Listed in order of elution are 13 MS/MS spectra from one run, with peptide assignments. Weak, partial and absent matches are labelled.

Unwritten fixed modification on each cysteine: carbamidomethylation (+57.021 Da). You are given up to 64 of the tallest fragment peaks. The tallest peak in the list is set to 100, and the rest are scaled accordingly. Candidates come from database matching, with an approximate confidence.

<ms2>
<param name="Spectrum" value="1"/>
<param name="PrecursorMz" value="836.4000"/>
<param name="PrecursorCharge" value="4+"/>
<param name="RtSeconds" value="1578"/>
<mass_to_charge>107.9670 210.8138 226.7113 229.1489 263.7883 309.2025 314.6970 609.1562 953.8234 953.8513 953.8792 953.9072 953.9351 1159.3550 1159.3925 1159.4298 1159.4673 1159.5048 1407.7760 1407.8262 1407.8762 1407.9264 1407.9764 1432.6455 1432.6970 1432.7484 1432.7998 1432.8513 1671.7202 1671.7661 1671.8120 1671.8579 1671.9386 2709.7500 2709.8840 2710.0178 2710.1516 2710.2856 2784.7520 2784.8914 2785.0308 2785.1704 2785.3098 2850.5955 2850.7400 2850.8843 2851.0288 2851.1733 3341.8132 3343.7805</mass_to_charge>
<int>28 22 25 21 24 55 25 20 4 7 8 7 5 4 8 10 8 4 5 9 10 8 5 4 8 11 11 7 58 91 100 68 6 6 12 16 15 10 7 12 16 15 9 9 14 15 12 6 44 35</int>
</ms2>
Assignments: no ion series assigned
Candidate: none found
Precursor neutral mass: 3341.571 Da

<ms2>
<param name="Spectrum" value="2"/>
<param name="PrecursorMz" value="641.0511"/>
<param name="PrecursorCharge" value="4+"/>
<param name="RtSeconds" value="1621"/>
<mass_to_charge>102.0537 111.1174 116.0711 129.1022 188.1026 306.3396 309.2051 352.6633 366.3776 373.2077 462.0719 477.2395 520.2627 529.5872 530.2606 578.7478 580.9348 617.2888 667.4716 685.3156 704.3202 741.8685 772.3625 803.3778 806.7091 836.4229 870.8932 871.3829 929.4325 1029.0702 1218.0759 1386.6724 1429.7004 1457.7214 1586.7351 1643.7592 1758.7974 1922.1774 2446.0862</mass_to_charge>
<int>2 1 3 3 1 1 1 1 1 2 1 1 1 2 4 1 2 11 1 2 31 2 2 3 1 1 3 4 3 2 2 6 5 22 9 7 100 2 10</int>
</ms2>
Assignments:
m/z 102.0537: imm(E)
m/z 116.0711: y1
m/z 188.1026: a2
m/z 352.6633: y6^2
m/z 529.5872: b15^3
m/z 530.2606: y4
m/z 617.2888: y5
m/z 685.3156: b13-NH3^2
m/z 704.3202: y6
m/z 803.3778: y7
m/z 870.8932: b17-H2O^2
m/z 871.3829: b17-NH3^2
m/z 929.4325: b18^2
m/z 1386.6724: b13
m/z 1457.7214: b14
m/z 1586.7351: b15
m/z 1643.7592: b16
m/z 1758.7974: b17
m/z 2446.0862: b23
Candidate: NTPRKEDRSASSGAEGDVSSEREP
Probability correct: 90%
Runners-up: none
Calculated monoisotopic mass: 2560.1750 Da; Explained intensity: 87%; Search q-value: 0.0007; Precursor neutral mass: 2560.175 Da; Order not fixed by the main ion series: N1-G13, E21-E23

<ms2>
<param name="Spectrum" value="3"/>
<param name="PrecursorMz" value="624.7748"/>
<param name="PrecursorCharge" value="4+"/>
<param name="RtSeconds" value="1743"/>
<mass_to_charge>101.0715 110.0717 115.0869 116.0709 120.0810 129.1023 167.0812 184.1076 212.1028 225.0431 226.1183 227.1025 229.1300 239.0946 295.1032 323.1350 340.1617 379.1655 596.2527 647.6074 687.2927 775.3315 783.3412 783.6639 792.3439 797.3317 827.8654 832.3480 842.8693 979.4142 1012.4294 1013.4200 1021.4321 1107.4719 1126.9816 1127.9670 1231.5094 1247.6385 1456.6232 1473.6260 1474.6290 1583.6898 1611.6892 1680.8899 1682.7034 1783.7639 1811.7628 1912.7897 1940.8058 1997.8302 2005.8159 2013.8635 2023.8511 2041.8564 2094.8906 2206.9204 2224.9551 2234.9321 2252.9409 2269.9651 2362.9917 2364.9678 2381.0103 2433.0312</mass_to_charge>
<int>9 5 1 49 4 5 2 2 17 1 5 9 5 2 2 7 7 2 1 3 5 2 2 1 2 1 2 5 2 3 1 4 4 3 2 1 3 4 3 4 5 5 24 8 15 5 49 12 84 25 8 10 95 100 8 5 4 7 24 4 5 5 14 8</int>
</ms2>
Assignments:
m/z 101.0715: imm(Q)
m/z 110.0717: imm(H)
m/z 116.0709: y1
m/z 120.0810: imm(F)
m/z 184.1076: int. PN-CO
m/z 212.1028: int. PN
m/z 226.1183: y2-H2O
m/z 227.1025: y2-NH3
m/z 340.1617: y3-H2O
m/z 379.1655: b8-H2O^2
m/z 647.6074: b18^3
m/z 687.2927: b13^2
m/z 775.3315: b8
m/z 797.3317: y7-NH3
m/z 832.3480: b9
m/z 979.4142: b10
m/z 1012.4294: b19-H2O^2
m/z 1021.4321: b19^2
m/z 1107.4719: b11
m/z 1126.9816: b21^2
m/z 1456.6232: b14-H2O
m/z 1474.6290: b14
m/z 1583.6898: a15
m/z 1611.6892: b15
m/z 1783.7639: a17
m/z 1811.7628: b17
m/z 1940.8058: b18
m/z 2013.8635: a19
m/z 2023.8511: b19-H2O
m/z 2041.8564: b19
m/z 2206.9204: y21-H2O
m/z 2224.9551: y21
m/z 2234.9321: b21-H2O
m/z 2252.9409: b21
m/z 2362.9917: b22-H2O
m/z 2381.0103: b22
Candidate: DRSASGNSGFQHETHAEETPNQP
Probability correct: 99%
Runners-up: none
Calculated monoisotopic mass: 2495.0698 Da; Explained intensity: 80%; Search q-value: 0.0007; Precursor neutral mass: 2495.070 Da; Order not fixed by the main ion series: D1-R2, S3-S8, H12-E13, A16-E17, P20-N21

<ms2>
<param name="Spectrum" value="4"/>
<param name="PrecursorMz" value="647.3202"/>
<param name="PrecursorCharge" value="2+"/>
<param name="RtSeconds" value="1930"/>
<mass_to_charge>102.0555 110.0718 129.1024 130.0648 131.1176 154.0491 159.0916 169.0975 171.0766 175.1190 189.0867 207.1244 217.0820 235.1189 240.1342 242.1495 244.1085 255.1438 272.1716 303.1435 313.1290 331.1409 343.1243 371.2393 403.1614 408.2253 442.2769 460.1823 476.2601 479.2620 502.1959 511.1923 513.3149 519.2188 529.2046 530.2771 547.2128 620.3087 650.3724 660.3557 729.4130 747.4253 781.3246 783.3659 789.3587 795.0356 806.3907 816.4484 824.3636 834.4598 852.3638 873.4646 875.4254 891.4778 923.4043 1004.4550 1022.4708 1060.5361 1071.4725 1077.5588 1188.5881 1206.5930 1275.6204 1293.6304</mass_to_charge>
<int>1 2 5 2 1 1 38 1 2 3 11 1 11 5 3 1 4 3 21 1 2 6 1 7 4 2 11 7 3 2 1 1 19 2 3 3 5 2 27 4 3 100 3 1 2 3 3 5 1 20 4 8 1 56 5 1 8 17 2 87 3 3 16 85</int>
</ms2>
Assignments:
m/z 102.0555: imm(E)
m/z 110.0718: imm(H)
m/z 159.0916: imm(W)
m/z 175.1190: y1
m/z 189.0867: a2
m/z 207.1244: int. PH-CO
m/z 217.0820: b2
m/z 235.1189: int. PH
m/z 242.1495: int. AAV
m/z 244.1085: int. WG
m/z 255.1438: y2-NH3
m/z 272.1716: y2
m/z 313.1290: int. WGS-H2O
m/z 331.1409: int. WGS
m/z 371.2393: y3
m/z 403.1614: b3
m/z 442.2769: y4
m/z 460.1823: b4
m/z 476.2601: int. PHAAV
m/z 513.3149: y5
m/z 519.2188: a5
m/z 529.2046: b5-H2O
m/z 530.2771: y10-H2O^2
m/z 547.2128: b5
m/z 650.3724: y6
m/z 747.4253: y7
m/z 781.3246: b7
m/z 816.4484: y8-H2O
m/z 824.3636: a8
m/z 834.4598: y8
m/z 852.3638: b8
m/z 873.4646: y9-H2O
m/z 891.4778: y9
m/z 923.4043: b9
m/z 1004.4550: b10-H2O
m/z 1022.4708: b10
m/z 1060.5361: y10-NH3
m/z 1077.5588: y10
m/z 1188.5881: y11-H2O
m/z 1206.5930: y11
m/z 1293.6304: prec
Candidate: SEWGSPHAAVPR
Probability correct: 99%
Runners-up: none
Calculated monoisotopic mass: 1292.6262 Da; Explained intensity: 91%; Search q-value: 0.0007; Precursor neutral mass: 1292.626 Da; Order not fixed by the main ion series: none

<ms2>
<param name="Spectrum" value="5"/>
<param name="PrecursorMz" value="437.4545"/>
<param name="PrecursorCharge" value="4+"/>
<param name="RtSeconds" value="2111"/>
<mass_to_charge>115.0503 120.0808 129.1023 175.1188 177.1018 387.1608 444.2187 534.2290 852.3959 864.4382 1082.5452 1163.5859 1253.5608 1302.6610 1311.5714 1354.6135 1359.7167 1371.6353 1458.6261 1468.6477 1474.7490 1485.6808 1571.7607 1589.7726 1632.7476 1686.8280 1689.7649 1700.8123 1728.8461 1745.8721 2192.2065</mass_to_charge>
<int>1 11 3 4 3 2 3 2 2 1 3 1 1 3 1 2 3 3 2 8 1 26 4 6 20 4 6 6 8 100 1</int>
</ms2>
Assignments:
m/z 115.0503: b2
m/z 120.0808: imm(F)
m/z 175.1188: y1
m/z 852.3959: y6
m/z 1253.5608: y9-NH3
m/z 1354.6135: y10-NH3
m/z 1371.6353: y10
m/z 1468.6477: y11-NH3
m/z 1485.6808: y11
m/z 1632.7476: y12
m/z 1689.7649: y13
Candidate: GGFNTFRDRENYDR
Probability correct: 90%
Runners-up: none
Calculated monoisotopic mass: 1745.7870 Da; Explained intensity: 35%; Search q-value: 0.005; Precursor neutral mass: 1745.789 Da; Order not fixed by the main ion series: T5-D8, R9-D13

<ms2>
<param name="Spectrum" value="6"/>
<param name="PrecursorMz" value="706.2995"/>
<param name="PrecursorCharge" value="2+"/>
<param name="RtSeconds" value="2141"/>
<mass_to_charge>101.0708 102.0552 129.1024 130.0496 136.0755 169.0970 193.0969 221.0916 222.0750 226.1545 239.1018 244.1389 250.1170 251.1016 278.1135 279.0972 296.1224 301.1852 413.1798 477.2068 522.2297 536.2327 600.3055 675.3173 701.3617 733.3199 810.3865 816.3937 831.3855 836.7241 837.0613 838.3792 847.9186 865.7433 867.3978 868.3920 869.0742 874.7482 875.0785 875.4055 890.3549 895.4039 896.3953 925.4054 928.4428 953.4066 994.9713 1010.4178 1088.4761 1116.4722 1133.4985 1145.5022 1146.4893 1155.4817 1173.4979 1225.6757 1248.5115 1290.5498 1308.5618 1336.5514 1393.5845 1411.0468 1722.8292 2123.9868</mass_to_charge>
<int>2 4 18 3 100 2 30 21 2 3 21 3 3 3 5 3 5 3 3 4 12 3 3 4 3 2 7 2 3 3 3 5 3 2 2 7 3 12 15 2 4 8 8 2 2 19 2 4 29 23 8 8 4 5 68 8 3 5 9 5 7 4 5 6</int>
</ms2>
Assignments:
m/z 136.0755: imm(Y)
m/z 221.0916: y2-H2O
m/z 239.1018: y2
m/z 244.1389: int. SR
m/z 251.1016: a2
m/z 278.1135: y3-H2O
m/z 279.0972: b2
m/z 296.1224: y3
m/z 477.2068: b9^2
m/z 522.2297: b4
m/z 733.3199: b7
m/z 868.3920: a8
m/z 890.3549: y9
m/z 896.3953: b8
m/z 953.4066: b9
m/z 1088.4761: a10
m/z 1116.4722: b10
m/z 1133.4985: y11
m/z 1145.5022: a11
m/z 1155.4817: b11-H2O
m/z 1173.4979: b11
m/z 1248.5115: y12
m/z 1308.5618: a12
m/z 1336.5514: b12
Candidate: YDSRPGGYGYGYG
Probability correct: 99%
Runners-up: none
Calculated monoisotopic mass: 1410.5840 Da; Explained intensity: 65%; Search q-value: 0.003; Precursor neutral mass: 1410.584 Da; Order not fixed by the main ion series: S3-R4, P5-G7

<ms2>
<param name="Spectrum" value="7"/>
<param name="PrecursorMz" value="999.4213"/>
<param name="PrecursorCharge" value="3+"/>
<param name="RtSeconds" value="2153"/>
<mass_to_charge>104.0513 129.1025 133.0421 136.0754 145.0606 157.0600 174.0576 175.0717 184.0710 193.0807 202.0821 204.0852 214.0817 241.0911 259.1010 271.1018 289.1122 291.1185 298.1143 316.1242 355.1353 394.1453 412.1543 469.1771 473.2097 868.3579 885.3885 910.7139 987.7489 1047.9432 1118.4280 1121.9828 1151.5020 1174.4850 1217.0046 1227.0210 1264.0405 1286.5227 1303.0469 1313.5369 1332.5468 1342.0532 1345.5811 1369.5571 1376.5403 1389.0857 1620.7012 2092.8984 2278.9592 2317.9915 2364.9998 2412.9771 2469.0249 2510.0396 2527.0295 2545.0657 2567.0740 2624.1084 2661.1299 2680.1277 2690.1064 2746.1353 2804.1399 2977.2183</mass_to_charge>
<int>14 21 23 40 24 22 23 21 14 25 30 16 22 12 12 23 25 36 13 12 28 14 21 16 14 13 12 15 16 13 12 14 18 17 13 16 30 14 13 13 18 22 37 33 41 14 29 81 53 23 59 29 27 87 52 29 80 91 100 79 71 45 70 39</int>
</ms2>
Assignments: no ion series assigned
Candidate: no confident match
Precursor neutral mass: 2995.242 Da

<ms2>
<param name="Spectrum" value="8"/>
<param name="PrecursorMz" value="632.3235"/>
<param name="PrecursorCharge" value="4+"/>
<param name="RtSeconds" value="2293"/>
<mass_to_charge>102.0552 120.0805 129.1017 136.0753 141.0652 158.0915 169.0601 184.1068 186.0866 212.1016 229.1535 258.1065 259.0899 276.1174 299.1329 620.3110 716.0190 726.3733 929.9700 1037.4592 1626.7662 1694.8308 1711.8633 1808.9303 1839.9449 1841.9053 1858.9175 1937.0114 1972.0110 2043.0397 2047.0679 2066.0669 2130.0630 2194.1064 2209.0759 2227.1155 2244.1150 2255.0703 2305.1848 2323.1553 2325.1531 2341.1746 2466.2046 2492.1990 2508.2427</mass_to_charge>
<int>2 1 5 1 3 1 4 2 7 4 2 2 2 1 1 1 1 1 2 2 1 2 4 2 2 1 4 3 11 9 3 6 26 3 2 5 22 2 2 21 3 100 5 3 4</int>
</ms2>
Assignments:
m/z 102.0552: imm(E)
m/z 120.0805: imm(F)
m/z 158.0915: a2
m/z 169.0601: b2-NH3
m/z 184.1068: int. NP-CO
m/z 186.0866: b2
m/z 212.1016: int. NP
m/z 258.1065: y2-H2O
m/z 259.0899: y2-NH3
m/z 276.1174: y2
m/z 299.1329: int. PNS
m/z 620.3110: y16^3
m/z 929.9700: y16^2
m/z 1694.8308: y15-NH3
m/z 1711.8633: y15
m/z 1841.9053: y16-NH3
m/z 1858.9175: y16
m/z 1972.0110: y17
m/z 2043.0397: y18
m/z 2130.0630: y19
m/z 2227.1155: y20-NH3
m/z 2244.1150: y20
m/z 2323.1553: y21-H2O
m/z 2341.1746: y21
Candidate: ANPNSAIFGGARPREEVVQKEQE
Probability correct: 90%
Runners-up: none
Calculated monoisotopic mass: 2525.2623 Da; Explained intensity: 80%; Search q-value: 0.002; Precursor neutral mass: 2525.265 Da; Order not fixed by the main ion series: A1-N2, G9-E21, Q22-E23

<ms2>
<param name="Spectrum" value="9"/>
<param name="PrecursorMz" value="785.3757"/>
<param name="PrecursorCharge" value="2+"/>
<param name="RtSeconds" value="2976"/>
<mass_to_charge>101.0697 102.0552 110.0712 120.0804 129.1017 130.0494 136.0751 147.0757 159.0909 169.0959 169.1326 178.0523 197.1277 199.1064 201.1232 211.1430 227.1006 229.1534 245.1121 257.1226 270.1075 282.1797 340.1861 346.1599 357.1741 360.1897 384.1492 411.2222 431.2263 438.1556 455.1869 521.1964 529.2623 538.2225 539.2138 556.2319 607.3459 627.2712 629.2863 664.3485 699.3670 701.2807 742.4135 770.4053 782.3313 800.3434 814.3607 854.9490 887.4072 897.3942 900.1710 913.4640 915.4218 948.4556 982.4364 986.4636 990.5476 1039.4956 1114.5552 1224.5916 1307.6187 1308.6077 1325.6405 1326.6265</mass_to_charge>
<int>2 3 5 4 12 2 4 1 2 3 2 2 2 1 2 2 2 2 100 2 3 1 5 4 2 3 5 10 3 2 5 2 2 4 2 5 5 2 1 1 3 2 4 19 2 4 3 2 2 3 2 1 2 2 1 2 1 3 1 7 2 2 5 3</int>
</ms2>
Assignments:
m/z 102.0552: imm(E)
m/z 130.0494: y1-H2O
m/z 136.0751: imm(Y)
m/z 169.0959: b2
m/z 169.1326: int. PV-CO
m/z 197.1277: int. PV
m/z 199.1064: int. TP
m/z 211.1430: int. PL
m/z 227.1006: y2-H2O
m/z 245.1121: y2
m/z 270.1075: int. PGD
m/z 282.1797: b3
m/z 340.1861: int. PLE
m/z 346.1599: y3
m/z 360.1897: int. PVY
m/z 384.1492: int. PGDN
m/z 411.2222: b4
m/z 455.1869: int. PGDNA
m/z 556.2319: int. PGDNAT
m/z 607.3459: b6
m/z 629.2863: int. PVYPGD
m/z 699.3670: int. PLEPVY
m/z 742.4135: a7
m/z 770.4053: b7
m/z 782.3313: y8-H2O
m/z 800.3434: y8
m/z 1039.4956: b10
m/z 1224.5916: b12
m/z 1307.6187: b13-H2O
m/z 1308.6077: b13-NH3
m/z 1325.6405: b13
Candidate: APLEPVYPGDNATPE
Probability correct: 99%
Runners-up: none
Calculated monoisotopic mass: 1568.7359 Da; Explained intensity: 74%; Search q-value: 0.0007; Precursor neutral mass: 1568.737 Da; Order not fixed by the main ion series: A1-P2, P5-V6, P8-D10, N11-A12, P14-E15

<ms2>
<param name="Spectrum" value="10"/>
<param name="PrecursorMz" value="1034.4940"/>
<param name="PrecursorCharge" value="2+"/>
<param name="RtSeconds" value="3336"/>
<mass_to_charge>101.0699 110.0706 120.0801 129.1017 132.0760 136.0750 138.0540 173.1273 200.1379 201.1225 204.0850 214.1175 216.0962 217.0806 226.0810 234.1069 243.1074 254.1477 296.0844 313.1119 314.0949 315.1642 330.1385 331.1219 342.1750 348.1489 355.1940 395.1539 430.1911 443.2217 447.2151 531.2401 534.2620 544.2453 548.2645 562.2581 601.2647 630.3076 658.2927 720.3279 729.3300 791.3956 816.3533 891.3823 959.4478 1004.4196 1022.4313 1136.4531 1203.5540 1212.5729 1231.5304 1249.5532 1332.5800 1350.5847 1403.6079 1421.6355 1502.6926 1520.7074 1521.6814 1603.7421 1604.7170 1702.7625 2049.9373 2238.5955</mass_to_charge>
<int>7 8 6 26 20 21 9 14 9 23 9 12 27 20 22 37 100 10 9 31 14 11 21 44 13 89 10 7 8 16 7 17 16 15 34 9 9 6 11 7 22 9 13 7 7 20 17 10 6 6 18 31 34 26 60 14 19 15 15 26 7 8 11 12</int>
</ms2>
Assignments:
m/z 101.0699: imm(Q)
m/z 136.0750: imm(Y)
m/z 173.1273: int. VT-CO
m/z 200.1379: a3
m/z 201.1225: int. VT
m/z 214.1175: int. VN
m/z 216.0962: y2-H2O
m/z 217.0806: y2-NH3
m/z 234.1069: y2
m/z 243.1074: int. NQ
m/z 315.1642: int. TVN
m/z 330.1385: y3-H2O
m/z 331.1219: y3-NH3
m/z 342.1750: b5
m/z 348.1489: y3
m/z 430.1911: y4-NH3
m/z 443.2217: int. TVNQ
m/z 447.2151: y4
m/z 531.2401: y5-NH3
m/z 534.2620: a7
m/z 544.2453: b7-H2O
m/z 548.2645: y5
m/z 562.2581: b7
m/z 601.2647: b8-H2O
m/z 630.3076: y6-NH3
m/z 658.2927: b9-H2O
m/z 729.3300: b10-H2O
m/z 816.3533: b11-H2O
m/z 891.3823: b12
m/z 1004.4196: b13-H2O
m/z 1022.4313: b13
m/z 1249.5532: b16
m/z 1332.5800: b17-H2O
m/z 1421.6355: b18
m/z 1502.6926: b19-H2O
m/z 1520.7074: b19
m/z 1603.7421: b20-H2O
Candidate: GGLGGGYGGASGMGGITAVTVNQS
Probability correct: 90%
Runners-up: none
Calculated monoisotopic mass: 2066.9691 Da; Explained intensity: 68%; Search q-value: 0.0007; Precursor neutral mass: 2066.973 Da; Order not fixed by the main ion series: G1-G5, G6-Y7, G8-G12, G14-I16, T17-A18, Q23-S24

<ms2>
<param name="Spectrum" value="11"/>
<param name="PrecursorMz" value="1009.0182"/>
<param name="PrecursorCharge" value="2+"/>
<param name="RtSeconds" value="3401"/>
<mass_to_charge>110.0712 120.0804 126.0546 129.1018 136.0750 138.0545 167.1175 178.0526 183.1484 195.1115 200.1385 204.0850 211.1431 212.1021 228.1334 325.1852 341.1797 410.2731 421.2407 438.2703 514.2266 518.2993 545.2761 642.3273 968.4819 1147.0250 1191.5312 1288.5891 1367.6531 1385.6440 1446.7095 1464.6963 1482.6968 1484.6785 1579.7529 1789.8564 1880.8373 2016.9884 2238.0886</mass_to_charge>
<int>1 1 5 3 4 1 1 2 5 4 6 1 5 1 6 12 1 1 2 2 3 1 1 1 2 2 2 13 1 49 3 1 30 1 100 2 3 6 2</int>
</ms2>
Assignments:
m/z 136.0750: imm(Y)
m/z 167.1175: int. PP-CO
m/z 183.1484: int. LP-CO
m/z 195.1115: int. PP
m/z 200.1385: a2
m/z 211.1431: int. LP
m/z 228.1334: b2
m/z 325.1852: b3
m/z 410.2731: a4
m/z 421.2407: b4-NH3
m/z 438.2703: b4
m/z 518.2993: b5-NH3
m/z 1191.5312: y11
m/z 1288.5891: y12
m/z 1385.6440: y13
m/z 1464.6963: y14-H2O
m/z 1482.6968: y14
m/z 1579.7529: y15
Candidate: NLPLPPPPPPRGGDLMAYD
Probability correct: 90%
Runners-up: none
Calculated monoisotopic mass: 2016.0139 Da; Explained intensity: 85%; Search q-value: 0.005; Precursor neutral mass: 2016.022 Da; Order not fixed by the main ion series: N1-L2, P9-D19

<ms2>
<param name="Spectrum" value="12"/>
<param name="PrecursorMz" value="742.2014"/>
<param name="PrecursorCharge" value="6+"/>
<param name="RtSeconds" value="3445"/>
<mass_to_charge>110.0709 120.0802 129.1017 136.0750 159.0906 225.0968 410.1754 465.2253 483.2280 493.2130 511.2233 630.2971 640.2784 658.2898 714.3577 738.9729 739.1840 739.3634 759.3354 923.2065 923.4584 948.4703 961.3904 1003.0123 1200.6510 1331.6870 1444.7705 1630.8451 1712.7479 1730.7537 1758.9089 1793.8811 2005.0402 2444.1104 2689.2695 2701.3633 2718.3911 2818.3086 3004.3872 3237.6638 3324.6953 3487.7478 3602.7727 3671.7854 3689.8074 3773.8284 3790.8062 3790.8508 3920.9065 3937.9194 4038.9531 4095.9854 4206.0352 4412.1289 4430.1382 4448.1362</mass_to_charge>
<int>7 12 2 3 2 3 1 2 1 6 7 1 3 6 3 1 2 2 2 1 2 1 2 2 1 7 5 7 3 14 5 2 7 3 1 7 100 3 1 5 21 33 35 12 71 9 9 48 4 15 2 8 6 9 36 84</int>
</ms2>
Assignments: no ion series assigned
Candidate: unidentified
Precursor neutral mass: 4447.165 Da

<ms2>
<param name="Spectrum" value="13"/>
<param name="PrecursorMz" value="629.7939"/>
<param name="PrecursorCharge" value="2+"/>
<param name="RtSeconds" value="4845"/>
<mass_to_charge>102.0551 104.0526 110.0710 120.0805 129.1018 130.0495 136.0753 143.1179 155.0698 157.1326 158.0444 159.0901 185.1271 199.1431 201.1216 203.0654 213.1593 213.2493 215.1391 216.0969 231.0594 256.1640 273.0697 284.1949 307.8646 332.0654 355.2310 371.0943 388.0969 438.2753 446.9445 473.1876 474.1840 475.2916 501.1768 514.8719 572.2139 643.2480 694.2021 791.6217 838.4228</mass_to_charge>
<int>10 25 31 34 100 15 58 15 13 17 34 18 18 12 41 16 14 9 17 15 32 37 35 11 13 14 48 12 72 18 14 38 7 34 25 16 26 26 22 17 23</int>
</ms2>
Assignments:
m/z 130.0495: a1
m/z 158.0444: b1
m/z 256.1640: int. IAA
m/z 273.0697: b2
m/z 284.1949: int. ALV
m/z 355.2310: int. AALV
m/z 388.0969: b3
m/z 501.1768: b4
m/z 572.2139: b5
m/z 643.2480: b6
Candidate: (+42.01)-DDDIAALVVDNG
Probability correct: 80%
Runners-up: none
Precursor neutral mass: 1257.573 Da

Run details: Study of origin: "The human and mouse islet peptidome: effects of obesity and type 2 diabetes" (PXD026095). Organisms in this study: Homo sapiens and Mus musculus. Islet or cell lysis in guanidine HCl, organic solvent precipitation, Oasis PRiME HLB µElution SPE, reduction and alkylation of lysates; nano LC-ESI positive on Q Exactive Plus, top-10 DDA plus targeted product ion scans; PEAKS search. The peptides were not produced by a protease digestion step.